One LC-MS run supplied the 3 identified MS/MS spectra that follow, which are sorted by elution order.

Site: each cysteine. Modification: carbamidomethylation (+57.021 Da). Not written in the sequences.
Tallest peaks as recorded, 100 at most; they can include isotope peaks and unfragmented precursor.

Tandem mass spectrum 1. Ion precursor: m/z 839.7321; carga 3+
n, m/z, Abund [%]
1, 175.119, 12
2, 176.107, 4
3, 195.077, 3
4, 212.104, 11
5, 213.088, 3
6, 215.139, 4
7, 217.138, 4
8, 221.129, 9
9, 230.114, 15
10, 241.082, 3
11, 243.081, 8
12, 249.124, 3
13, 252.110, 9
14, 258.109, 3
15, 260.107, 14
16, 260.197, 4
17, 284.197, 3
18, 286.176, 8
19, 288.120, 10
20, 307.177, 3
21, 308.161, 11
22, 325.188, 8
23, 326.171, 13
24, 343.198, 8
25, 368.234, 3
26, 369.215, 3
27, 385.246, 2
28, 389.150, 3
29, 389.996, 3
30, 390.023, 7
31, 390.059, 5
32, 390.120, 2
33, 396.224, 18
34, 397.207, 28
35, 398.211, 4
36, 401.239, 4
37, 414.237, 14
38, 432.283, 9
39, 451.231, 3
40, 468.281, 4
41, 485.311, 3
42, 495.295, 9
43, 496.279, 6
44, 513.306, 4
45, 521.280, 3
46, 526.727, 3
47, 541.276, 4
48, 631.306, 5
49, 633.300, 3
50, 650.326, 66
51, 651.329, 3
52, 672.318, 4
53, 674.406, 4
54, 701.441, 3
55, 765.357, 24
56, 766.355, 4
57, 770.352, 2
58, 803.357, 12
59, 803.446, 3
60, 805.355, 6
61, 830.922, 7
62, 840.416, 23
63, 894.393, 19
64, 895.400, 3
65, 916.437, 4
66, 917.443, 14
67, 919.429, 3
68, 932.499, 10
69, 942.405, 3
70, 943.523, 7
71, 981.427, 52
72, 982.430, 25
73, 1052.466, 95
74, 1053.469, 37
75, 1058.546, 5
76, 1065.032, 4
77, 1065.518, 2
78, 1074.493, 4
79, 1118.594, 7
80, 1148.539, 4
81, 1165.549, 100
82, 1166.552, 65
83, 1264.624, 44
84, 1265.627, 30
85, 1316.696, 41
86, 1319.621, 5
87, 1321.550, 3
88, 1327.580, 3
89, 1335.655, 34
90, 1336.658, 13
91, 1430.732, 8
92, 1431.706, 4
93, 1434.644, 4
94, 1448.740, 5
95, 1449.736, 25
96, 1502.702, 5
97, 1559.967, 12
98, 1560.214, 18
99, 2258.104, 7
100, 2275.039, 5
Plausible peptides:
  MQEFEEGVHNPTSVEELETAIK, good
PTMs: none | Monoisotopic mass: 2516.1741 Da | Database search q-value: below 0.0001 | Protein match: Tetratricopeptide repeat protein (FUT82_06530, A0A0B7GV15) | Neutral mass: 2516.174 Da
Matched peaks: 1316.696 -> y12+, 260.107 -> b2+, 932.499 -> y8+, 432.283 -> y4+, 1430.732 -> y13+, 243.081 -> b2-NH3+, 2258.104 -> y20+, 1118.594 -> y10+, 674.406 -> y6+, 1065.032 -> y19++, 260.197 -> y2+, 803.446 -> y7+, 389.150 -> b3+
Likely interfering peptide: QTLAVLASEDGAAFER, 2+, precursor 839.43. Ions: 175.119 -> y1+, 230.114 -> b2+, 343.198 -> b3+, 414.237 -> b4+, 451.231 -> y3+, 513.306 -> b5+, 650.326 -> y6+, 765.357 -> y7+, 894.393 -> y8+, 981.427 -> y9+, 1052.466 -> y10+, 1165.549 -> y11+, 1264.624 -> y12+, 1335.655 -> y13+, 1448.740 -> y14+

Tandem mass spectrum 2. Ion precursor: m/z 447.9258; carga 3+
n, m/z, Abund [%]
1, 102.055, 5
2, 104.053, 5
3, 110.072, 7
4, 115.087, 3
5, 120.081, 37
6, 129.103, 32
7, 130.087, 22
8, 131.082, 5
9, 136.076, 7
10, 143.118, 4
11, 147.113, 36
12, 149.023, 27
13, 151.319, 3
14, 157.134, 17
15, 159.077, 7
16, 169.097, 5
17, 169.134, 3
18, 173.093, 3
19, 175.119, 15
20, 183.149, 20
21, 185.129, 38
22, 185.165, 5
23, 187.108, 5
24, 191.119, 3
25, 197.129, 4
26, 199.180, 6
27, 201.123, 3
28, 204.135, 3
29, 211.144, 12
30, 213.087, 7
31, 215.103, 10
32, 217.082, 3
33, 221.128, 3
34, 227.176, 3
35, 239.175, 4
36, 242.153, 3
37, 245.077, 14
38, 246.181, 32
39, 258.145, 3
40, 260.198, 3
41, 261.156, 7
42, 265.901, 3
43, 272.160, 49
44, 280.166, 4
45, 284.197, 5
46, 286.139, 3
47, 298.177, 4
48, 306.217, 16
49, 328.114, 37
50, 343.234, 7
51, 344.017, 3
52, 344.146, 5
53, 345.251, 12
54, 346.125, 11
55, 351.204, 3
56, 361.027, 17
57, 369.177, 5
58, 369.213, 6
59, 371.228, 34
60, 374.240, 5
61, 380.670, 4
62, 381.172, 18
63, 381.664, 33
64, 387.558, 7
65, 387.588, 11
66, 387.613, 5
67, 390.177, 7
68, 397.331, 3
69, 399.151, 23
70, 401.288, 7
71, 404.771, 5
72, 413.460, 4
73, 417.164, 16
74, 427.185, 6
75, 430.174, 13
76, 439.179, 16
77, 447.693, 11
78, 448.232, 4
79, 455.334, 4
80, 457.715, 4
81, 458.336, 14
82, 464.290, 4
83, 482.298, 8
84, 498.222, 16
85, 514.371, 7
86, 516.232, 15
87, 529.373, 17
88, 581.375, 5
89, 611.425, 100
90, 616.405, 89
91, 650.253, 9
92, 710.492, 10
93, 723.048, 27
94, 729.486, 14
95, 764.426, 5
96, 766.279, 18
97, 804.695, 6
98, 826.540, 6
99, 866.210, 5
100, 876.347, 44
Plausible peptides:
  VDETAPLSALVVK, firm
PTMs: none | Monoisotopic mass: 1340.7551 Da | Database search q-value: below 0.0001 | Protein match: Elongation factor G (fusA, A0A0B7GUM4) | Neutral mass: 1340.756 Da
Matched peaks: 616.405 -> y6+, 272.160 -> int(LSA), 328.114 -> int(DET-H2O), 147.113 -> y1+, 371.228 -> int(SALV), 246.181 -> y2+, 129.103 -> y1-H2O+, 130.087 -> y1-NH3+, 529.373 -> y5+, 417.164 -> int(DETA), 498.222 -> b5-H2O+, 516.232 -> b5+, 729.486 -> y7+, 458.336 -> y4+, 345.251 -> y3+, 346.125 -> int(DET), 215.103 -> b2+, 482.298 -> int(PLSAL), 826.540 -> y8+, 369.213 -> int(APLS), 427.185 -> b4-H2O+, 284.197 -> int(ALV), 187.108 -> a2+, 102.055 -> Imm-E, 404.771 -> y8-H2O++, 344.146 -> b3+, 298.177 -> int(PLS), 280.166 -> int(PLS-H2O)

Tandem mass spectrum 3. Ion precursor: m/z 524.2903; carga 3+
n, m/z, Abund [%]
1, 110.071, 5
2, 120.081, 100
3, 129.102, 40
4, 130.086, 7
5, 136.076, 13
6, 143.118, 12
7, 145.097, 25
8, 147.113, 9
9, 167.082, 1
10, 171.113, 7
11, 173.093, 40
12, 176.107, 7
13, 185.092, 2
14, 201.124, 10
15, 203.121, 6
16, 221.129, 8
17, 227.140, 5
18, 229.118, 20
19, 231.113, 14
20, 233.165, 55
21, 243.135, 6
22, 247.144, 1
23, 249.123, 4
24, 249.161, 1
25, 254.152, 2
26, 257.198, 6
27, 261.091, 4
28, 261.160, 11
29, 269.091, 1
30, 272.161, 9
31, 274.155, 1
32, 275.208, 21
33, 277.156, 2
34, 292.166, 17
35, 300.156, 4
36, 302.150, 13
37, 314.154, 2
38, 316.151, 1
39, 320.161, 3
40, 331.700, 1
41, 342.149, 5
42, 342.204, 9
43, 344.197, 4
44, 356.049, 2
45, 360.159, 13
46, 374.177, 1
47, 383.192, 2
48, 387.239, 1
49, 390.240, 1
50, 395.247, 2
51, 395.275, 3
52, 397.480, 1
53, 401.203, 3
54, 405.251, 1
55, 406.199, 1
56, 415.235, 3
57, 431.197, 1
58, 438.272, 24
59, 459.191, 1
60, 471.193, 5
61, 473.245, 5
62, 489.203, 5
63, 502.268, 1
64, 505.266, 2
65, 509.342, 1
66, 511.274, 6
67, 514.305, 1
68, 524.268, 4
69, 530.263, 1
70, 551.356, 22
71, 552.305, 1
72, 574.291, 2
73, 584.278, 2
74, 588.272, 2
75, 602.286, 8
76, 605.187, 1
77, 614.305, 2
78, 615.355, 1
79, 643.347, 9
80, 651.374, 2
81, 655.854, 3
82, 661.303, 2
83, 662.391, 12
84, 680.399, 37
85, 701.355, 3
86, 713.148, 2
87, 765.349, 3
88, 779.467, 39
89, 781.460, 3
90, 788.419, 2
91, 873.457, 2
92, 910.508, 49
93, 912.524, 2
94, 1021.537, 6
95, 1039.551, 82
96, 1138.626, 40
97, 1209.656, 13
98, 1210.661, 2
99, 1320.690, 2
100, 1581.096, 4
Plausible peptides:
  LFTAVEMVELYKK, firm
PTMs: none | Monoisotopic mass: 1569.8477 Da | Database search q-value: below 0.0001 | Protein match: Enolase (eno, A0AAE6M6D2) | Neutral mass: 1569.849 Da
Matched peaks: 120.081 -> Imm-F, 1039.551 -> y8+, 233.165 -> a2+, 910.508 -> y7+, 129.102 -> y1-H2O+, 1138.626 -> y9+, 173.093 -> int(TA), 779.467 -> y6+, 680.399 -> y5+, 145.097 -> int(TA-CO), 438.272 -> y3+, 551.356 -> y4+, 275.208 -> y2+, 229.118 -> int(VE), 292.166 -> int(YK), 231.113 -> int(FT-H2O), 1209.656 -> y10+, 360.159 -> int(VEM), 302.150 -> int(FTA-H2O), 136.076 -> Imm-Y, 662.391 -> y5-H2O+, 143.118 -> int(AV-CO), 261.160 -> b2+, 201.124 -> int(VE-CO), 272.161 -> int(TAV), 643.347 -> b6-H2O+, 147.113 -> y1+, 342.204 -> int(VEL), 221.129 -> int(FT-CO), 171.113 -> int(AV), 130.086 -> y1-NH3+, 511.274 -> y8-H2O++, 1021.537 -> y8-H2O+, 257.198 -> y2-H2O+, 243.135 -> int(EL), 489.203 -> int(EMVE), 473.245 -> int(MVEL), 342.149 -> int(VEM-H2O), 261.091 -> int(EM), 300.156 -> int(AVE), 249.123 -> int(FT), 344.197 -> b3-H2O+, 320.161 -> int(FTA), 415.235 -> b4-H2O+, 401.203 -> int(TAVE), 655.854 -> y11++, 254.152 -> int(TAV-H2O), 873.457 -> b8-H2O+, 505.266 -> int(VELY), 277.156 -> int(LY), 1210.661 -> y10+ M+1, 431.197 -> int(AVEM), 514.305 -> b5-H2O+, 249.161 -> int(LY-CO), 405.251 -> int(LYK), 406.199 -> int(ELY), 390.240 -> y6++, 331.700 -> y5-H2O++

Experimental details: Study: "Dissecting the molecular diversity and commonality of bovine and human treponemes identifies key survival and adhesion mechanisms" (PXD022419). Recorded for this sample: organism: Treponema phagedenis; material: cell pellet. Protein digestion was performed with trypsin. MS/MS acquired on Q Exactive.